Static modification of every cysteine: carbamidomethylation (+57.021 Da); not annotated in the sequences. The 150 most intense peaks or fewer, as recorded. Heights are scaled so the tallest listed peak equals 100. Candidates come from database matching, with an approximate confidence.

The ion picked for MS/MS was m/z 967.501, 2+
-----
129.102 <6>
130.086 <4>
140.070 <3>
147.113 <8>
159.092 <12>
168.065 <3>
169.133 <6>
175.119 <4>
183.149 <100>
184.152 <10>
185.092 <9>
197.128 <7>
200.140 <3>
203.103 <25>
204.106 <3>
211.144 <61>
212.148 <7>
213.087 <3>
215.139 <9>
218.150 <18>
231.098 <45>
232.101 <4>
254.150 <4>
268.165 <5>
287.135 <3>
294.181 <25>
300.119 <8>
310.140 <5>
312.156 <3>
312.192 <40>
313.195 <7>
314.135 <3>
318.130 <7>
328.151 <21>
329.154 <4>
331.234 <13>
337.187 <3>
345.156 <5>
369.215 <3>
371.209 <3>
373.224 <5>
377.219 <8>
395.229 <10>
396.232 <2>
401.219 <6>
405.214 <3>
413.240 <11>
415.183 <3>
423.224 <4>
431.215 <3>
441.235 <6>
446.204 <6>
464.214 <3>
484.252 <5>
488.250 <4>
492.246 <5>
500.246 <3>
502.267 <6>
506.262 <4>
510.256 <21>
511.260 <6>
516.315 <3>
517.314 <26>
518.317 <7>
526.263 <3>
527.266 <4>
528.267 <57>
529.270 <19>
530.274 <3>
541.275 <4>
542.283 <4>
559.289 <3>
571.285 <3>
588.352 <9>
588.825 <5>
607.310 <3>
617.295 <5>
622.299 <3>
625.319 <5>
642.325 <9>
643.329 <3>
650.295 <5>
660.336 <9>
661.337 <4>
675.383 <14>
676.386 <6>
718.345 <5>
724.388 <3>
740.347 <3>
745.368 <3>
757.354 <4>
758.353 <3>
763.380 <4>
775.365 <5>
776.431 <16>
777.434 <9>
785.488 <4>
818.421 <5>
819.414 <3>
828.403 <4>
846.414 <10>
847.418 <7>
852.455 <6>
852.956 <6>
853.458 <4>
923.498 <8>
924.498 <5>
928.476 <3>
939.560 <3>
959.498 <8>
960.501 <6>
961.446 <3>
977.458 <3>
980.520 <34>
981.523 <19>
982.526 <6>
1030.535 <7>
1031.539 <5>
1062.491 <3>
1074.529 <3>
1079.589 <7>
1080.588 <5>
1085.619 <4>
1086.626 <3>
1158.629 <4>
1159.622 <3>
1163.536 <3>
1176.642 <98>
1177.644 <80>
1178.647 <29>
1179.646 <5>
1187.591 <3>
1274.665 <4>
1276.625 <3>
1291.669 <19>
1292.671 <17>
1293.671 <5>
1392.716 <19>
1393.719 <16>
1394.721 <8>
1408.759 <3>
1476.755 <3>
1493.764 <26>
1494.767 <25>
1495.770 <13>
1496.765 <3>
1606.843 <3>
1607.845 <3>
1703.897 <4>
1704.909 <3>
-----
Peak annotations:
147.113,y1
218.150,y2
331.234,y3
517.314,y4
588.352,y5
675.383,y6
776.431,y7
923.498,y8
980.520,y9
1079.589,y10
1176.642,y11
588.825,y11^2
1291.669,y12
1392.716,y13
1493.764,y14
1606.843,y15
1703.897,y16
852.455,y16^2
231.098,b2
328.151,b3
441.235,b4
129.102,y1-18
130.086,y1-17
200.140,y2-18
1158.629,y11-18
213.087,b2-18
310.140,b3-18
423.224,b4-18
625.319,b6-18
740.347,b7-18
203.103,a2
413.240,a4
169.133,PV-28 internal
183.149,PI-28 internal
197.128,PV internal
211.144,PI internal
215.139,IT internal
254.150,PVG internal
294.181,PIT-18 internal
300.119,TTD-18 internal
312.156,DPV internal
312.192,PIT internal
314.135,TDP internal
318.130,TTD internal
345.156,SAW internal
371.209,AWL internal
401.219,PVGF internal
405.214,VGFT internal
415.183,TTDP internal
431.215,ITTD internal
446.204,TSAW internal
502.267,PVGFT internal
528.267,PITTD internal
159.092,W immonium
184.152,PI-28 internal+i
204.106,a2+i
212.148,PI internal+i
232.101,b2+i
313.195,PIT internal+i
329.154,b3+i
518.317,y4+i
529.270,PITTD internal+i
530.274,PITTD internal+2i
676.386,y6+i
777.434,y7+i
852.956,y16^2+i
853.458,y16^2+2i
924.498,y8+i
981.523,y9+i
982.526,y9+2i
1080.588,y10+i
1177.644,y11+i
1178.647,y11+2i
1179.646,y11+3i
1292.671,y12+i
1293.671,y12+2i
1393.719,y13+i
1394.721,y13+2i
1494.767,y14+i
1495.770,y14+2i
1496.765,y14+3i
1607.845,y15+i
1704.909,y16+i
Putative IDs:
1. TEPITTDPVGFTSAWLAK (99%)
Mods: none; Calculated mass: 1932.9833 Da; Matched intensity: 80%; Bonds covered: 16 of 17; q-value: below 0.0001; Neutral mass: 1932.987 Da; Order taken from the database: T1-E2

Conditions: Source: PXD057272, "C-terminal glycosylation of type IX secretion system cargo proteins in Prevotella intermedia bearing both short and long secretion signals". Sample: Prevotella intermedia ATCC 25611 = DSM 20706. The sample: strain: ATCC 25611; medium: brain-heart infusion and tryptic soy broth with hemin, vitamin K and cysteine; time: 24 h growth. Cleavage enzyme: trypsin. Data acquired on Orbitrap Fusion Lumos.